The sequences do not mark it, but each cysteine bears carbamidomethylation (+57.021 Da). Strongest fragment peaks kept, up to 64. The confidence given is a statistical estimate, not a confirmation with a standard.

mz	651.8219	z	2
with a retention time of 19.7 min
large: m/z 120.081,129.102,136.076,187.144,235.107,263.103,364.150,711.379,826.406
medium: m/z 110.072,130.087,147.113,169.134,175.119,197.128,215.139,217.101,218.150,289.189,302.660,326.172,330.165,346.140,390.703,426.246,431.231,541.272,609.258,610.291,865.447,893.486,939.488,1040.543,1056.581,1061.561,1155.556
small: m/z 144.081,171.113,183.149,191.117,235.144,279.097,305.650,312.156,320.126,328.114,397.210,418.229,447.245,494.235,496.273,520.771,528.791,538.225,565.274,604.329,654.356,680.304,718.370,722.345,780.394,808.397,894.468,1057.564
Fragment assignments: [(110.07, "immonium H"), (120.08, "immonium F"), (129.10, "y1-H2O"), (130.09, "y1-NH3"), (147.11, "y1"), (171.11, "int GL"), (187.14, "int TL-CO"), (197.13, "int TL-H2O"), (215.14, "int TL"), (218.15, "y2"), (235.11, "a2"), (263.10, "b2"), (289.19, "y3"), (312.16, "int DTL-H2O"), (330.17, "int DTL"), (346.14, "b3-H2O"), (364.15, "b3"), (426.25, "y4"), (520.77, "y10++"), (541.27, "y5"), (654.36, "y6"), (711.38, "y7"), (808.40, "y8-H2O"), (826.41, "y8"), (939.49, "y9"), (1040.54, "y10"), (1155.56, "y11")]
Proposed peptide: FDTLDGLDHAAK
Probability correct: 99%
Mods: none
Chemical formula: C57H87N15O20
Calculated monoisotopic mass: 1301.6252 Da
Precursor error: +3.1 ppm
Cleavages seen: 11 of 11
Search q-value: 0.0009
Protein's organism: Brachypodium distachyon
Observed mass: 1301.629 Da
Residues the ladder does not order: none

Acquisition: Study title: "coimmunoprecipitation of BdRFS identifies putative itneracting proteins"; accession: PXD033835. The sample is from Brachypodium distachyon. The digesting enzyme was trypsin. Fragment spectra were generated by HCD and measured on Q Exactive HF.